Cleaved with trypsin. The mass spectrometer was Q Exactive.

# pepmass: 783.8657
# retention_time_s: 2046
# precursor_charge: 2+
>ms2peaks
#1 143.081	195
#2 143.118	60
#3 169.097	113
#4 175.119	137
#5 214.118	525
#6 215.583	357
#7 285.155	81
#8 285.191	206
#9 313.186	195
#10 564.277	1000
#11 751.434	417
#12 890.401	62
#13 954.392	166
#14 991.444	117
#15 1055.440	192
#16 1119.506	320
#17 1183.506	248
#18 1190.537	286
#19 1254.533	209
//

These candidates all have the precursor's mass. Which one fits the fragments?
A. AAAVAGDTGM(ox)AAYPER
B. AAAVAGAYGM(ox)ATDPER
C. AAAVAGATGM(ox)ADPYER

The answer is AAAVAGATGM(ox)ADPYER, option C. Per candidate, the matched b and y ions number 7 for A, 7 for B and 9 for C.

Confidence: very high, 99%
Explained peaks:
143.081	b2
175.119	y1
214.118	b3
285.191	a4
313.186	b4
564.277	y4
890.401	y8-64
954.392	y8
991.444	y9-64
1055.440	y9
1119.506	y11-64
1183.506	y11
1190.537	y12-64
1254.533	y12